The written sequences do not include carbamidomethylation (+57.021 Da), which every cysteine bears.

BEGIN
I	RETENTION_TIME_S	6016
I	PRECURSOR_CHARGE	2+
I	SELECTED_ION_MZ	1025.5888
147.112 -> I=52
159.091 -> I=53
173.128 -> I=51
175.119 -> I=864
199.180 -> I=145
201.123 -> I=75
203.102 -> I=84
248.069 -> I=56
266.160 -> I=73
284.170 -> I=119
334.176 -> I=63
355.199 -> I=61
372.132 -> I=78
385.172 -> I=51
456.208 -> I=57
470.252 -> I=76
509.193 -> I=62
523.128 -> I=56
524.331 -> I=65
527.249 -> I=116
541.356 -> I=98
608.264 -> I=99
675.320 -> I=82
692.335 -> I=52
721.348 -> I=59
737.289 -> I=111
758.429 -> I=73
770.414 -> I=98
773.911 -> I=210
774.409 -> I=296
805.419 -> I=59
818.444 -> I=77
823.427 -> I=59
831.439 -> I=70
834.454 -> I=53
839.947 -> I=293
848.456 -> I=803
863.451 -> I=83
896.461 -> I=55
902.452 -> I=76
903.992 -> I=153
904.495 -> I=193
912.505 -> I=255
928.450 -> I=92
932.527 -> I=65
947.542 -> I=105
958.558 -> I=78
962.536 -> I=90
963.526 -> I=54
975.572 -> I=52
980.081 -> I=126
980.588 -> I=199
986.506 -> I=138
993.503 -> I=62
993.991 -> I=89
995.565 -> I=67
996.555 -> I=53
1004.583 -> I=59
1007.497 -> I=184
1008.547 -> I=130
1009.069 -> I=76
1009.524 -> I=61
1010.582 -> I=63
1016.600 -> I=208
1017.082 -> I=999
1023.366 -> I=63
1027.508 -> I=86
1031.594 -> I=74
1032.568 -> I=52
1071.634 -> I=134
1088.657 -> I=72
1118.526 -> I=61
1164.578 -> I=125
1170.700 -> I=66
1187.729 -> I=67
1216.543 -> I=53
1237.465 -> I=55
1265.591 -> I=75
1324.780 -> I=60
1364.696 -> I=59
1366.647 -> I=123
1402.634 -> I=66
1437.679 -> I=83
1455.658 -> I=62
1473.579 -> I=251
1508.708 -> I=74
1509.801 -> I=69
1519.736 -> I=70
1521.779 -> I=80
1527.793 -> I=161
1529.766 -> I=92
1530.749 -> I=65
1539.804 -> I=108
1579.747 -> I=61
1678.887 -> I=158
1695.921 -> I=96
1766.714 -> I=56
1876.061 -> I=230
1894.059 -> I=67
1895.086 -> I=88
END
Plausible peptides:
- IIKPCNHVLSLSFPIRR (prob. 0.99)
Elemental formula: C93H156N28O22S; Precursor error: -1.9 ppm; Bond coverage: 8 of 16; Source protein: Glutamate dehydrogenase 1, mitochondrial (Glud1, P26443); Position in protein: 108-124; Neutral mass: 2049.163 Da; Residues whose order the peaks leave open: P4-N6, S10-F13, P14-R16
Interpreted peaks: 173.128 is internal LS-CO, 175.119 is y1, 199.180 is a2, 201.123 is internal LS, 372.132 is internal PCN, 509.193 is internal PCNH, 524.331 is y4-NH3, 541.356 is y4, 608.264 is internal PCNHV, 721.348 is internal PCNHVL, 758.429 is y6-NH3, 839.947 is y14-NH3++, 848.456 is y14++, 863.451 is b7, 903.992 is y15-NH3++, 904.495 is y15-NH3++ M+1, 912.505 is y15++, 975.572 is y8, 1017.082 is prec-NH3++, 1071.634 is y9-NH3, 1088.657 is y9, 1170.700 is y10-NH3, 1187.729 is y10, 1324.780 is y11, 1678.887 is y14-NH3, 1695.921 is y14, 1876.061 is b16

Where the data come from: Derived from Mus musculus. Sample conditions: genotype: wild type. Cleavage enzyme: trypsin. The mass spectrometer used was Q Exactive Plus, with HCD as the fragmentation method.